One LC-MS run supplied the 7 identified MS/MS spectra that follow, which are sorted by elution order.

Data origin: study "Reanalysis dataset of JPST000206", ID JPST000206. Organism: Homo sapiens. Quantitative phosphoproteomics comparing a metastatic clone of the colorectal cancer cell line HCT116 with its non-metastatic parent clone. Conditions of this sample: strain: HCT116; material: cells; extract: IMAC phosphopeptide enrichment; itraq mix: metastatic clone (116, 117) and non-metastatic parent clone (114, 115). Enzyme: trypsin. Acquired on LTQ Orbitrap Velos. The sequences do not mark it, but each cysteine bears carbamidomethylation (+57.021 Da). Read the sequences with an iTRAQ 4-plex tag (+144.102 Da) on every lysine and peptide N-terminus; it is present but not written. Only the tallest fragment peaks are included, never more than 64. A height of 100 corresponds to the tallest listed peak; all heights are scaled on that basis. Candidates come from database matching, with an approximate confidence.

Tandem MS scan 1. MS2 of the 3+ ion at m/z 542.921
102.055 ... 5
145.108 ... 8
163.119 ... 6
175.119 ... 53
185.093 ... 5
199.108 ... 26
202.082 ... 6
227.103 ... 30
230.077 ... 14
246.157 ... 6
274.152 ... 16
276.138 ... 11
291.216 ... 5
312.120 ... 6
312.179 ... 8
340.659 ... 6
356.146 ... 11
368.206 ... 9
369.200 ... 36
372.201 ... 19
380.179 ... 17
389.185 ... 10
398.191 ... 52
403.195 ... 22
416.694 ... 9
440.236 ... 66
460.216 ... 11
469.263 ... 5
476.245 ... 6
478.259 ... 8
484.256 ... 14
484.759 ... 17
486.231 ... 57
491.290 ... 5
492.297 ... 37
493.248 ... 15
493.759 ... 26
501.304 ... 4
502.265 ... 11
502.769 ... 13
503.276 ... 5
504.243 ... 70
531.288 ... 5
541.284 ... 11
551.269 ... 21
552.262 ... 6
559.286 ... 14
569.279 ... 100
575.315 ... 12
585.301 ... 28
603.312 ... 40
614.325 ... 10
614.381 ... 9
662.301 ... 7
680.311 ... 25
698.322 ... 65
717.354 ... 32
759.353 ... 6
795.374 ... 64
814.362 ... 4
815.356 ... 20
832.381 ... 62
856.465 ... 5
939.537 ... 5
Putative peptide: EETVNDPEEAGHR
P(correct): 0.99
Lower-ranked matches: none found
Protein: Nucleolar protein 56 (NOP56, O00567) | Observed mass: 1625.741 Da
Assigned peaks:
102.055 ... 5 [Imm-E]
145.108 ... 8 [intact tag]
163.119 ... 6 [?]
175.119 ... 53 [y_1]
185.093 ... 5 [?]
199.108 ... 26 [int. PE-CO]
202.082 ... 6 [int. ND-CO]
227.103 ... 30 [int. PE]
230.077 ... 14 [int. ND]
246.157 ... 6 [a_1]
274.152 ... 16 [b_1]
276.138 ... 11 [y_5-H2O++]
291.216 ... 5 [?]
312.120 ... 6 [?]
312.179 ... 8 [y_2]
340.659 ... 6 [y_6-H2O++]
356.146 ... 11 [int. PEE]
368.206 ... 9 [?]
369.200 ... 36 [y_3]
372.201 ... 19 [?]
380.179 ... 17 [?]
389.185 ... 10 [y_7-H2O++]
398.191 ... 52 [y_7++]
403.195 ... 22 [b_2]
416.694 ... 9 [?]
440.236 ... 66 [y_4]
460.216 ... 11 [?]
469.263 ... 5 [?]
476.245 ... 6 [a_3]
478.259 ... 8 [?]
484.256 ... 14 [?]
484.759 ... 17 [?]
486.231 ... 57 [b_3-H2O]
491.290 ... 5 [?]
492.297 ... 37 [?]
493.248 ... 15 [?]
493.759 ... 26 [?]
501.304 ... 4 [?]
502.265 ... 11 [?]
502.769 ... 13 [?]
503.276 ... 5 [?]
504.243 ... 70 [b_3]
531.288 ... 5 [?]
541.284 ... 11 [?]
551.269 ... 21 [y_5-H2O]
552.262 ... 6 [?]
559.286 ... 14 [?]
569.279 ... 100 [y_5]
575.315 ... 12 [a_4]
585.301 ... 28 [b_4-H2O]
603.312 ... 40 [b_4]
614.325 ... 10 [?]
614.381 ... 9 [?]
662.301 ... 7 [?]
680.311 ... 25 [y_6-H2O]
698.322 ... 65 [y_6]
717.354 ... 32 [b_5]
759.353 ... 6 [?]
795.374 ... 64 [y_7]
814.362 ... 4 [?]
815.356 ... 20 [b_6-NH3]
832.381 ... 62 [b_6]
856.465 ... 5 [?]
939.537 ... 5 [?]

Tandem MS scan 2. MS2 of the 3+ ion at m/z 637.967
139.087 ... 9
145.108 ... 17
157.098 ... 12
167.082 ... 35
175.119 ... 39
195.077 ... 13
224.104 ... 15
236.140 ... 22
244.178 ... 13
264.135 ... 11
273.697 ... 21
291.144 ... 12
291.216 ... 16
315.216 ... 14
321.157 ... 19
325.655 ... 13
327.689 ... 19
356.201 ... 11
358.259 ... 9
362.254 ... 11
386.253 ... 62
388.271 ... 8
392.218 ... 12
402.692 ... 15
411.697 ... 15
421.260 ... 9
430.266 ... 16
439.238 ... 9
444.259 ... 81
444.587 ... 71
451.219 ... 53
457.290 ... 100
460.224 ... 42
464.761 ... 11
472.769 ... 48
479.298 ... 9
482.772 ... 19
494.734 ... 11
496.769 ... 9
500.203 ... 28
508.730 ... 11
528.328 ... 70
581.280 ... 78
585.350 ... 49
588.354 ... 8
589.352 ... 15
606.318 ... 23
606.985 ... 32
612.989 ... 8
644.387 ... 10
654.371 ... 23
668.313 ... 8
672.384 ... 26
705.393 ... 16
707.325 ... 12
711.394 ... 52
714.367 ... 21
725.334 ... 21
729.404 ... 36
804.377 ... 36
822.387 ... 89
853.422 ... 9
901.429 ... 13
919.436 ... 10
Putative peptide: VAAAAGSGPS[+79.9663]PPGSPGHDR
P(correct): 0.90
Lower-ranked matches: VAAAAGSGPSPPGS[+79.9663]PGHDR [0.10]
The peaks do not settle the modification site.
Protein: Phosphatidylinositol 4-kinase type 2-alpha (PI4K2A, Q9BTU6) | Observed mass: 1910.879 Da
Assigned peaks, assuming the first:
139.087 ... 9 [?]
145.108 ... 17 [intact tag]
157.098 ... 12 [?]
167.082 ... 35 [?]
175.119 ... 39 [y_1]
195.077 ... 13 [?]
224.104 ... 15 [?]
236.140 ... 22 [?]
244.178 ... 13 [b_1]
264.135 ... 11 [?]
273.697 ... 21 [?]
291.144 ... 12 [y_5++]
291.216 ... 16 [?]
315.216 ... 14 [b_2]
321.157 ... 19 [?]
325.655 ... 13 [y_6-H2O++]
327.689 ... 19 [?]
356.201 ... 11 [?]
358.259 ... 9 [a_3]
362.254 ... 11 [?]
386.253 ... 62 [b_3]
388.271 ... 8 [?]
392.218 ... 12 [?]
402.692 ... 15 [y_8-H2O++]
411.697 ... 15 [y_8++]
421.260 ... 9 [?]
430.266 ... 16 [?]
439.238 ... 9 [?]
444.259 ... 81 [?]
444.587 ... 71 [?]
451.219 ... 53 [y_9-H2O++]
457.290 ... 100 [b_4]
460.224 ... 42 [y_9++]
464.761 ... 11 [?]
472.769 ... 48 [?]
479.298 ... 9 [?]
482.772 ... 19 [?]
494.734 ... 11 [y_10-H3PO4++]
496.769 ... 9 [?]
500.203 ... 28 [?]
508.730 ... 11 [?]
528.328 ... 70 [b_5]
581.280 ... 78 [y_5]
585.350 ... 49 [b_6]
588.354 ... 8 [?]
589.352 ... 15 [?]
606.318 ... 23 [?]
606.985 ... 32 [?]
612.989 ... 8 [?]
644.387 ... 10 [a_7]
654.371 ... 23 [b_7-H2O]
668.313 ... 8 [y_6]
672.384 ... 26 [b_7]
705.393 ... 16 [?]
707.325 ... 12 [y_7-H2O]
711.394 ... 52 [b_8-H2O]
714.367 ... 21 [?]
725.334 ... 21 [y_7]
729.404 ... 36 [b_8]
804.377 ... 36 [y_8-H2O]
822.387 ... 89 [y_8]
853.422 ... 9 [?]
901.429 ... 13 [y_9-H2O]
919.436 ... 10 [y_9]

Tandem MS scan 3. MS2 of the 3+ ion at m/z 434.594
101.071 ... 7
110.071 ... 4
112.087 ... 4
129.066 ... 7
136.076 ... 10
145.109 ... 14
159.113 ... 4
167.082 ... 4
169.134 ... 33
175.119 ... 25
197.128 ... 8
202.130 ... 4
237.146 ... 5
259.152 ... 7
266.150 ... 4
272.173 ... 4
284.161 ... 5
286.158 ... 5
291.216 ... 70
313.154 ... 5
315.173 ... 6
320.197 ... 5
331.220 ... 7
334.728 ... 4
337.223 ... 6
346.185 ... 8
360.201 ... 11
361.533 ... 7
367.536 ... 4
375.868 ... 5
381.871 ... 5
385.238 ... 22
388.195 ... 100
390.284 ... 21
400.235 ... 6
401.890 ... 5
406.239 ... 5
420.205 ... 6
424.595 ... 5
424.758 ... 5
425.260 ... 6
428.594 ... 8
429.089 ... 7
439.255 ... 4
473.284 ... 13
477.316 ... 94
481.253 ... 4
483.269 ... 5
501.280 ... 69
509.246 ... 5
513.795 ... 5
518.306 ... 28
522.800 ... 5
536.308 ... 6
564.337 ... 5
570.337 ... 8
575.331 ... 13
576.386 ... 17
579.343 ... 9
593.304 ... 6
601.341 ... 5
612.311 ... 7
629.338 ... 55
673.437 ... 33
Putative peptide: GGEIQPVSVK
P(correct): 0.99
Lower-ranked matches: none found
Protein: 10 kDa heat shock protein, mitochondrial (HSPE1, P61604) | Observed mass: 1300.760 Da
Assigned peaks:
101.071 ... 7 [Imm-Q]
110.071 ... 4 [?]
112.087 ... 4 [?]
129.066 ... 7 [?]
136.076 ... 10 [?]
145.109 ... 14 [intact tag]
159.113 ... 4 [?]
167.082 ... 4 [?]
169.134 ... 33 [int. PV-CO]
175.119 ... 25 [?]
197.128 ... 8 [int. PV]
202.130 ... 4 [b_1]
237.146 ... 5 [?]
259.152 ... 7 [b_2]
266.150 ... 4 [int. PVS-H2O]
272.173 ... 4 [?]
284.161 ... 5 [int. PVS]
286.158 ... 5 [?]
291.216 ... 70 [y_1]
313.154 ... 5 [?]
315.173 ... 6 [?]
320.197 ... 5 [?]
331.220 ... 7 [?]
334.728 ... 4 [?]
337.223 ... 6 [y_5++]
346.185 ... 8 [?]
360.201 ... 11 [a_3]
361.533 ... 7 [?]
367.536 ... 4 [?]
375.868 ... 5 [?]
381.871 ... 5 [?]
385.238 ... 22 [?]
388.195 ... 100 [b_3]
390.284 ... 21 [y_2]
400.235 ... 6 [?]
401.890 ... 5 [?]
406.239 ... 5 [?]
420.205 ... 6 [?]
424.595 ... 5 [?]
424.758 ... 5 [?]
425.260 ... 6 [?]
428.594 ... 8 [precursor-H2O+++]
429.089 ... 7 [?]
439.255 ... 4 [?]
473.284 ... 13 [a_4]
477.316 ... 94 [y_3]
481.253 ... 4 [?]
483.269 ... 5 [b_4-H2O]
501.280 ... 69 [b_4]
509.246 ... 5 [?]
513.795 ... 5 [?]
518.306 ... 28 [?]
522.800 ... 5 [?]
536.308 ... 6 [?]
564.337 ... 5 [?]
570.337 ... 8 [?]
575.331 ... 13 [?]
576.386 ... 17 [y_4]
579.343 ... 9 [?]
593.304 ... 6 [?]
601.341 ... 5 [a_5]
612.311 ... 7 [b_5-NH3]
629.338 ... 55 [b_5]
673.437 ... 33 [y_5]

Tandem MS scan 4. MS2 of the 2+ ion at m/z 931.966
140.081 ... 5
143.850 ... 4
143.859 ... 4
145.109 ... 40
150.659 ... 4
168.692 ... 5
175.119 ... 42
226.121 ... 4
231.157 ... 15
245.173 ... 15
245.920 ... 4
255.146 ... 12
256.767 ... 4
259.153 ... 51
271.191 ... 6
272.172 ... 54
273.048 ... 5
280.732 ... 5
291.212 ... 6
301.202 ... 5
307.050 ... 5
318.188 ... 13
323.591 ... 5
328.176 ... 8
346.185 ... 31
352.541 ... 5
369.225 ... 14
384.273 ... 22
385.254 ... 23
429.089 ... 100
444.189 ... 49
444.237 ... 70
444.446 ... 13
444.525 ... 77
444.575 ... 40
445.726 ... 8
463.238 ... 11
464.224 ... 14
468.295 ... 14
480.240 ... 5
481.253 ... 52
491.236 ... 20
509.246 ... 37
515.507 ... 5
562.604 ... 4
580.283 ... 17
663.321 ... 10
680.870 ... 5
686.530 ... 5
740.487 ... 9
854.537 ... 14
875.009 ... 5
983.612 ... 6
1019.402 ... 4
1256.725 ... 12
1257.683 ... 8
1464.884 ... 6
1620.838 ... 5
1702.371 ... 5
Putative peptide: NSYATTENKT[+79.9663]LPR
P(correct): 0.98
Lower-ranked matches: none found
Protein: BAR/IMD domain-containing adapter protein 2 (BAIAP2, Q9UQB8) | Observed mass: 1861.917 Da
Assigned peaks:
140.081 ... 5 [?]
143.850 ... 4 [?]
143.859 ... 4 [?]
145.109 ... 40 [intact tag]
150.659 ... 4 [?]
168.692 ... 5 [?]
175.119 ... 42 [y_1]
226.121 ... 4 [?]
231.157 ... 15 [a_1]
245.173 ... 15 [?]
245.920 ... 4 [?]
255.146 ... 12 [y_2-NH3]
256.767 ... 4 [?]
259.153 ... 51 [b_1]
271.191 ... 6 [?]
272.172 ... 54 [y_2]
273.048 ... 5 [?]
280.732 ... 5 [?]
291.212 ... 6 [?]
301.202 ... 5 [?]
307.050 ... 5 [?]
318.188 ... 13 [a_2]
323.591 ... 5 [?]
328.176 ... 8 [b_2-H2O]
346.185 ... 31 [b_2]
352.541 ... 5 [?]
369.225 ... 14 [?]
384.273 ... 22 [?]
385.254 ... 23 [y_3]
429.089 ... 100 [?]
444.189 ... 49 [?]
444.237 ... 70 [?]
444.446 ... 13 [?]
444.525 ... 77 [?]
444.575 ... 40 [?]
445.726 ... 8 [?]
463.238 ... 11 [?]
464.224 ... 14 [?]
468.295 ... 14 [y_4-H3PO4]
480.240 ... 5 [?]
481.253 ... 52 [a_3]
491.236 ... 20 [b_3-H2O]
509.246 ... 37 [b_3]
515.507 ... 5 [?]
562.604 ... 4 [?]
580.283 ... 17 [b_4]
663.321 ... 10 [b_5-H2O]
680.870 ... 5 [?]
686.530 ... 5 [?]
740.487 ... 9 [y_5-H3PO4]
854.537 ... 14 [y_6-H3PO4]
875.009 ... 5 [?]
983.612 ... 6 [?]
1019.402 ... 4 [?]
1256.725 ... 12 [y_10-H3PO4]
1257.683 ... 8 [?]
1464.884 ... 6 [?]
1620.838 ... 5 [?]
1702.371 ... 5 [?]

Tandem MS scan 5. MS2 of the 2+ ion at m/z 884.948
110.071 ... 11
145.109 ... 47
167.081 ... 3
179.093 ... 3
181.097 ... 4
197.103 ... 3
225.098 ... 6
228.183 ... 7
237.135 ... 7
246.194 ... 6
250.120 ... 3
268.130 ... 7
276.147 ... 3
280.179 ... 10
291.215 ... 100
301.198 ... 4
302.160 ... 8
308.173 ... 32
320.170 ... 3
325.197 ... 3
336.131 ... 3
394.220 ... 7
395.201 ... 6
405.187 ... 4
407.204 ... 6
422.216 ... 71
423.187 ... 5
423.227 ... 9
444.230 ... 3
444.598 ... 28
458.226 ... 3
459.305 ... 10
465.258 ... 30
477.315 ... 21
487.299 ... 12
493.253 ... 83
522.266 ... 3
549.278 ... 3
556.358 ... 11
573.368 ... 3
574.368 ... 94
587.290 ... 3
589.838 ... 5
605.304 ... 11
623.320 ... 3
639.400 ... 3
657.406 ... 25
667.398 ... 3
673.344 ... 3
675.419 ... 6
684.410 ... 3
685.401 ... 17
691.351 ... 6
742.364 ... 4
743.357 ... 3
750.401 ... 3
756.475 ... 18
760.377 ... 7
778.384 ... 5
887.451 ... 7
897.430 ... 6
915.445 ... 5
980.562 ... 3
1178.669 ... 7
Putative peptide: YNAPTSHVT[+79.9663]PSVK
P(correct): 0.99
Lower-ranked matches: none found
Protein: C-Jun-amino-terminal kinase-interacting protein 4 (SPAG9, O60271) | Observed mass: 1767.881 Da
Assigned peaks:
110.071 ... 11 [Imm-H]
145.109 ... 47 [intact tag]
167.081 ... 3 [?]
179.093 ... 3 [?]
181.097 ... 4 [?]
197.103 ... 3 [int. SH-CO]
225.098 ... 6 [int. SH]
228.183 ... 7 [?]
237.135 ... 7 [int. HV]
246.194 ... 6 [?]
250.120 ... 3 [?]
268.130 ... 7 [?]
276.147 ... 3 [?]
280.179 ... 10 [a_1]
291.215 ... 100 [y_1]
301.198 ... 4 [?]
302.160 ... 8 [?]
308.173 ... 32 [b_1]
320.170 ... 3 [?]
325.197 ... 3 [?]
336.131 ... 3 [?]
394.220 ... 7 [a_2]
395.201 ... 6 [?]
405.187 ... 4 [b_2-NH3]
407.204 ... 6 [?]
422.216 ... 71 [b_2]
423.187 ... 5 [?]
423.227 ... 9 [?]
444.230 ... 3 [?]
444.598 ... 28 [?]
458.226 ... 3 [b_7++]
459.305 ... 10 [y_3-H2O]
465.258 ... 30 [a_3]
477.315 ... 21 [y_3]
487.299 ... 12 [?]
493.253 ... 83 [b_3]
522.266 ... 3 [int. PTSHV]
549.278 ... 3 [b_9-H3PO4++]
556.358 ... 11 [y_4-H2O]
573.368 ... 3 [?]
574.368 ... 94 [y_4]
587.290 ... 3 [?]
589.838 ... 5 [y_10-H3PO4++]
605.304 ... 11 [?]
623.320 ... 3 [?]
639.400 ... 3 [?]
657.406 ... 25 [y_5-H3PO4]
667.398 ... 3 [?]
673.344 ... 3 [b_5-H2O]
675.419 ... 6 [?]
684.410 ... 3 [?]
685.401 ... 17 [?]
691.351 ... 6 [b_5]
742.364 ... 4 [?]
743.357 ... 3 [?]
750.401 ... 3 [a_6]
756.475 ... 18 [y_6-H3PO4]
760.377 ... 7 [b_6-H2O]
778.384 ... 5 [b_6]
887.451 ... 7 [a_7]
897.430 ... 6 [b_7-H2O]
915.445 ... 5 [b_7]
980.562 ... 3 [y_8-H3PO4]
1178.669 ... 7 [y_10-H3PO4]

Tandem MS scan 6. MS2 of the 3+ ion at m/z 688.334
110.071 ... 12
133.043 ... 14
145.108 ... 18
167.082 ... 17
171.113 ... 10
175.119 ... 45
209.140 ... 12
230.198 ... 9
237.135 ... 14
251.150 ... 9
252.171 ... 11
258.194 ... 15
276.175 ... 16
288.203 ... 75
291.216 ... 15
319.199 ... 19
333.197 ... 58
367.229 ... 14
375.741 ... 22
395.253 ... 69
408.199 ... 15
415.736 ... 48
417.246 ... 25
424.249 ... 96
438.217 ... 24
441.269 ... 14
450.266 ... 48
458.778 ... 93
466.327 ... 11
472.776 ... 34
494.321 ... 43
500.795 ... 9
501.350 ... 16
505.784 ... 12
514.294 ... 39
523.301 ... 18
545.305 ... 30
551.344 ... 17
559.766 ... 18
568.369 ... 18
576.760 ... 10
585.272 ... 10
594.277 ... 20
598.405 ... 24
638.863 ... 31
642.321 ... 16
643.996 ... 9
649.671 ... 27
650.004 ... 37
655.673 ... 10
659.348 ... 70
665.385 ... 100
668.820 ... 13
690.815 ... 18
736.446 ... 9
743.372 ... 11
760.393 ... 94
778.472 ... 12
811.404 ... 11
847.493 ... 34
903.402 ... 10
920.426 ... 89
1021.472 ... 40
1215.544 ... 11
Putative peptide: LHVGNIS[+79.9663]PTCTNQELR
P(correct): 0.99
Lower-ranked matches: none found
Protein: RNA-binding protein 4B (RBM4B, Q9BQ04) | Observed mass: 2061.980 Da
Assigned peaks:
110.071 ... 12 [Imm-H]
133.043 ... 14 [Imm-C(cam)]
145.108 ... 18 [intact tag]
167.082 ... 17 [?]
171.113 ... 10 [?]
175.119 ... 45 [y_1]
209.140 ... 12 [int. HV-CO]
230.198 ... 9 [a_1]
237.135 ... 14 [int. HV]
251.150 ... 9 [?]
252.171 ... 11 [?]
258.194 ... 15 [b_1]
276.175 ... 16 [b_4++]
288.203 ... 75 [y_2]
291.216 ... 15 [?]
319.199 ... 19 [?]
333.197 ... 58 [b_5++]
367.229 ... 14 [?]
375.741 ... 22 [?]
395.253 ... 69 [b_2]
408.199 ... 15 [int. HVGN]
415.736 ... 48 [?]
417.246 ... 25 [y_3]
424.249 ... 96 [b_7-H3PO4++]
438.217 ... 24 [?]
441.269 ... 14 [?]
450.266 ... 48 [?]
458.778 ... 93 [?]
466.327 ... 11 [a_3]
472.776 ... 34 [b_8-H3PO4++]
494.321 ... 43 [b_3]
500.795 ... 9 [?]
501.350 ... 16 [?]
505.784 ... 12 [?]
514.294 ... 39 [?]
523.301 ... 18 [b_9-H3PO4++]
545.305 ... 30 [y_4]
551.344 ... 17 [b_4]
559.766 ... 18 [y_9++]
568.369 ... 18 [?]
576.760 ... 10 [?]
585.272 ... 10 [?]
594.277 ... 20 [y_10-H3PO4++]
598.405 ... 24 [?]
638.863 ... 31 [?]
642.321 ... 16 [y_5-NH3]
643.996 ... 9 [?]
649.671 ... 27 [?]
650.004 ... 37 [?]
655.673 ... 10 [precursor-H3PO4+++]
659.348 ... 70 [y_5]
665.385 ... 100 [b_5]
668.820 ... 13 [?]
690.815 ... 18 [?]
736.446 ... 9 [?]
743.372 ... 11 [y_6-NH3]
760.393 ... 94 [y_6]
778.472 ... 12 [b_6]
811.404 ... 11 [?]
847.493 ... 34 [b_7-H3PO4]
903.402 ... 10 [y_15++]
920.426 ... 89 [y_7]
1021.472 ... 40 [y_8]
1215.544 ... 11 [?]

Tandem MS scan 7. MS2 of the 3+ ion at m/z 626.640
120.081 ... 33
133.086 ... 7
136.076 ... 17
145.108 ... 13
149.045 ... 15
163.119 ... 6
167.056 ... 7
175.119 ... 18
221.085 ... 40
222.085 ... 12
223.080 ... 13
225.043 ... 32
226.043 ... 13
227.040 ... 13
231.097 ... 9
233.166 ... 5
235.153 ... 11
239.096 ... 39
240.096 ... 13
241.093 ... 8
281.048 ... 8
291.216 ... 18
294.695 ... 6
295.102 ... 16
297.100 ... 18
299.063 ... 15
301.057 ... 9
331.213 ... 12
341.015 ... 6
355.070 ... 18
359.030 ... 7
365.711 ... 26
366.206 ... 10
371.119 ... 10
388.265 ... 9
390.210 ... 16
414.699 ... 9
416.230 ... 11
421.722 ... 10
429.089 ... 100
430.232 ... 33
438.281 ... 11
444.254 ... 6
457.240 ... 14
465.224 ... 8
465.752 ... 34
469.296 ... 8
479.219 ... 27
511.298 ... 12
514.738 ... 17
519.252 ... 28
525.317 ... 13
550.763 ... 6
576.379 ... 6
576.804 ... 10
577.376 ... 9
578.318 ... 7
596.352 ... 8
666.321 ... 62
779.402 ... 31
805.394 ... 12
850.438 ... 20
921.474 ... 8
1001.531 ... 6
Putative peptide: RVS[+79.9663]FNEAALFEQSR
P(correct): 0.98
Lower-ranked matches: none found
Protein: Voltage-dependent calcium channel beta subunit-associated regulatory protein (CBARP, Q8N350) | Observed mass: 1876.898 Da
Assigned peaks:
120.081 ... 33 [Imm-F]
133.086 ... 7 [?]
136.076 ... 17 [?]
145.108 ... 13 [intact tag]
149.045 ... 15 [?]
163.119 ... 6 [?]
167.056 ... 7 [?]
175.119 ... 18 [y_1]
221.085 ... 40 [?]
222.085 ... 12 [?]
223.080 ... 13 [?]
225.043 ... 32 [?]
226.043 ... 13 [?]
227.040 ... 13 [?]
231.097 ... 9 [?]
233.166 ... 5 [?]
235.153 ... 11 [b_3-H3PO4++]
239.096 ... 39 [?]
240.096 ... 13 [?]
241.093 ... 8 [?]
281.048 ... 8 [?]
291.216 ... 18 [?]
294.695 ... 6 [?]
295.102 ... 16 [?]
297.100 ... 18 [?]
299.063 ... 15 [?]
301.057 ... 9 [?]
331.213 ... 12 [?]
341.015 ... 6 [?]
355.070 ... 18 [?]
359.030 ... 7 [?]
365.711 ... 26 [b_5-H3PO4++]
366.206 ... 10 [b_5-H3PO4++ isotope]
371.119 ... 10 [?]
388.265 ... 9 [?]
390.210 ... 16 [y_3]
414.699 ... 9 [b_5++]
416.230 ... 11 [?]
421.722 ... 10 [?]
429.089 ... 100 [?]
430.232 ... 33 [b_6-H3PO4++]
438.281 ... 11 [?]
444.254 ... 6 [?]
457.240 ... 14 [?]
465.224 ... 8 [?]
465.752 ... 34 [b_7-H3PO4++]
469.296 ... 8 [b_3-H3PO4]
479.219 ... 27 [b_6++]
511.298 ... 12 [?]
514.738 ... 17 [b_7++]
519.252 ... 28 [y_4]
525.317 ... 13 [?]
550.763 ... 6 [?]
576.379 ... 6 [?]
576.804 ... 10 [?]
577.376 ... 9 [?]
578.318 ... 7 [?]
596.352 ... 8 [?]
666.321 ... 62 [y_5]
779.402 ... 31 [y_6]
805.394 ... 12 [?]
850.438 ... 20 [y_7]
921.474 ... 8 [y_8]
1001.531 ... 6 [b_8-H3PO4]